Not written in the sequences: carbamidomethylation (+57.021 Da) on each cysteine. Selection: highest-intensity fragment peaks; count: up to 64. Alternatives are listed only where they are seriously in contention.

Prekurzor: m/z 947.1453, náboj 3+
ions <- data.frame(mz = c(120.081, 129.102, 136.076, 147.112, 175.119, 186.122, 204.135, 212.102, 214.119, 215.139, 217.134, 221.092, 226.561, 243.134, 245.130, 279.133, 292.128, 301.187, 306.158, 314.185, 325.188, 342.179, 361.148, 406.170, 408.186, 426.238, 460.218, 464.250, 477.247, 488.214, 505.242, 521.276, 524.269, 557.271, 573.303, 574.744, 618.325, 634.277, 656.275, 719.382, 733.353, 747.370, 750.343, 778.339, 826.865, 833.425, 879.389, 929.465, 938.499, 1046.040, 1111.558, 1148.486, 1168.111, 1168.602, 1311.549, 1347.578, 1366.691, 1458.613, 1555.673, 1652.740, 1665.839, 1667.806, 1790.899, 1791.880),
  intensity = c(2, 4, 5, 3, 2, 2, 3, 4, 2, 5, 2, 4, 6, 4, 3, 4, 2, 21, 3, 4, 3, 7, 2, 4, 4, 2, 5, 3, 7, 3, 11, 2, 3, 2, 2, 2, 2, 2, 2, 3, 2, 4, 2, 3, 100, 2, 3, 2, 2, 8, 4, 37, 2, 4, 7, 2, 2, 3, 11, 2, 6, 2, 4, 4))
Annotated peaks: 147.112 = y1; 204.135 = y2; 301.187 = y3; 464.250 = y4; 1665.839 = y14; 833.425 = y14^2+; 1046.040 = y18^2+; 1111.558 = y19^2+; 1168.111 = y20^2+; 221.092 = b2; 292.128 = b3; 406.170 = b4; 505.242 = b5; 618.325 = b6; 129.102 = y1-H2O; 186.122 = y2-H2O; 488.214 = b5-NH3; 477.247 = a5; 325.188 = internal PNL; 342.179 = internal GANV; 426.238 = internal PNLT; 136.076 = imm(Y)
ID: YGANVIMPNLTPNPYRPNYSLYPGK, 0.90
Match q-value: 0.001
From protein: Iron-only hydrogenase maturation protein HydE (Ferpe_0287, H9UA85)
Location: 278-302
Organism: Fervidobacterium pennivorans
Residues whose order the peaks leave open: Y1-G2, P8-T11, P12-L21

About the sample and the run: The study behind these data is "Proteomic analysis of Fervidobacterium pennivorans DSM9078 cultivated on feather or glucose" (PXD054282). Sample organism: Fervidobacterium pennivorans DSM 9078. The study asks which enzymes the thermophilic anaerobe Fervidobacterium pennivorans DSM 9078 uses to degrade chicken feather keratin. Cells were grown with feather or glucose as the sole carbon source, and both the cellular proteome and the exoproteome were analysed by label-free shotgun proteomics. The sample: strain: DSM 9078; genome: CP003260. The proteins had been digested by trypsin. Run on Orbitrap Exploris 480.